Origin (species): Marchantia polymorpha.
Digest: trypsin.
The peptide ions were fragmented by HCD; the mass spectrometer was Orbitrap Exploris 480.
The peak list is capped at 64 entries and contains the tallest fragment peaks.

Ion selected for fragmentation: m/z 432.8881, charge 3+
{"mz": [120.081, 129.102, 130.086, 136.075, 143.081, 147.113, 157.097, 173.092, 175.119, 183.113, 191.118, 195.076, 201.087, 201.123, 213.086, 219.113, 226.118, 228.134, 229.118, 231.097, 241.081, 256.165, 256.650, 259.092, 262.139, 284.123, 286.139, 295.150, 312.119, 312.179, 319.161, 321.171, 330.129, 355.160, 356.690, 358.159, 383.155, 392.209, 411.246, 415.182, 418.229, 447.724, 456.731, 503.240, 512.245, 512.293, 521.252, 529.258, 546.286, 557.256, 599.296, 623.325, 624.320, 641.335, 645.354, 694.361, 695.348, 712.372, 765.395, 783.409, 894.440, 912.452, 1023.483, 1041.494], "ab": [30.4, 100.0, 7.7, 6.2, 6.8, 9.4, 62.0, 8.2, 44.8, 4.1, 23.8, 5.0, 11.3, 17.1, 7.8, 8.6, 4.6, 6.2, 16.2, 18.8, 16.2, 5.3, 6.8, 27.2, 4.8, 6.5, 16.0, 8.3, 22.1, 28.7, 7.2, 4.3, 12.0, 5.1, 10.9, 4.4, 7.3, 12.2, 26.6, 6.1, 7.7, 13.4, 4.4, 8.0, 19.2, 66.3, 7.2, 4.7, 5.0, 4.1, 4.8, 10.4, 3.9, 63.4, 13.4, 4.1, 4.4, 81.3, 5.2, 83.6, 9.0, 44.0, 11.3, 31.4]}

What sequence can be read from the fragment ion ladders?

The precursor sits at m/z 432.8881 with charge 3+, so the neutral mass is 1295.642 Da.

y series, read from the C-terminus, starting from water plus a proton (19.018):
y1 175.119: +156.101 = R
y2 312.179: +137.060 = H
y3 411.246: +99.067 = V
y4 512.293: +101.047 = T
y5 641.335: +129.042 = E
y6 712.372: +71.037 = A
y7 783.409: +71.037 = A
y8 912.452: +129.043 = E
y9 1041.494: +129.042 = E
From the final y ion to the whole peptide (MH+): 255.16 = possibly R + V (order not shown)

b series from the N-terminal end, starting value H+ (1.007):
b? 157.097: +156.090 = possibly R, or G + V (order not shown)
b? 256.165: +99.068 = V

Partial sequence: [156.090]VEEAAETVHR.

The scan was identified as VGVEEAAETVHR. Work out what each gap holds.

VG accounts for the 156.090 gap (calc. 156.090).
Total: 1295.647 Da calculated, 1295.642 Da from the precursor.

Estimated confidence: secure
Assignments: 175.119 = y1, 312.179 = y2, 411.246 = y3, 512.293 = y4, 256.650 = y4^2, 641.335 = y5, 321.171 = y5^2, 712.372 = y6, 356.690 = y6^2, 783.409 = y7, 392.209 = y7^2, 912.452 = y8, 456.731 = y8^2, 1041.494 = y9, 521.252 = y9^2, 599.296 = y11^2, 157.097 = b2, 256.165 = b3, 295.150 = y2-17, 623.325 = y5-18, 694.361 = y6-18, 695.348 = y6-17, 765.395 = y7-18, 894.440 = y8-18, 447.724 = y8-18^2, 1023.483 = y9-18, 512.245 = y9-18^2, 129.102 = a2, 143.081 = int. AA, 173.092 = int. EA-28, 183.113 = int. TV-18, 201.087 = int. EA, 201.123 = int. TV, 213.086 = int. ET-18, 229.118 = int. VE, 231.097 = int. ET, 241.081 = int. EE-18, 259.092 = int. EE, 286.139 = int. GVE, 312.119 = int. EEA-18, 330.129 = int. EEA, 358.159 = int. VEE, 415.182 = int. GVEE